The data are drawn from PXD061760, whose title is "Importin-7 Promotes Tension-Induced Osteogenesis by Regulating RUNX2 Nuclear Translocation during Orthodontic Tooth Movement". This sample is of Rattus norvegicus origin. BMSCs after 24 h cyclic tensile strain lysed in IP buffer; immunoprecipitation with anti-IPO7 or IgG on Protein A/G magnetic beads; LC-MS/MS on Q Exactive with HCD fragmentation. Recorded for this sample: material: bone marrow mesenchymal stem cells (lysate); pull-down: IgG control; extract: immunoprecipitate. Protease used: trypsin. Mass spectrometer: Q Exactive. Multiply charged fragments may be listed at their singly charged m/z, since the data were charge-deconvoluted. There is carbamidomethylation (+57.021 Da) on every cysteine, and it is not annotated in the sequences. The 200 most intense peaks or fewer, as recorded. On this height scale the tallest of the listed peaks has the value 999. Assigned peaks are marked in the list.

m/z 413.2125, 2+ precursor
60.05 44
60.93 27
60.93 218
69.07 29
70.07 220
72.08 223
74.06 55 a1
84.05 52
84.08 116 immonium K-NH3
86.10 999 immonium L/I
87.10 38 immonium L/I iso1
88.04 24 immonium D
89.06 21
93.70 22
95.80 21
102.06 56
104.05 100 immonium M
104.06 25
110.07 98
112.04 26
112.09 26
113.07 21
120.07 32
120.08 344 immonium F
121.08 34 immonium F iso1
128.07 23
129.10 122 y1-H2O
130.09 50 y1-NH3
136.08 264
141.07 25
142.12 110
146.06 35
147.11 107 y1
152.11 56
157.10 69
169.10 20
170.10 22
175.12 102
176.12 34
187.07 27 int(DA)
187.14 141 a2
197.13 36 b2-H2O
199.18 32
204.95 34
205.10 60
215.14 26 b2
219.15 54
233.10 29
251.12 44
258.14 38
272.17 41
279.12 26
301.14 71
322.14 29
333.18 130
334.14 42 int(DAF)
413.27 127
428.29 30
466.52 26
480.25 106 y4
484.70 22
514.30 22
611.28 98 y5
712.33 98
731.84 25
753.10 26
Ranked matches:
  TLMDAFK (favoured, 65%)
Observed mass: 824.410 Da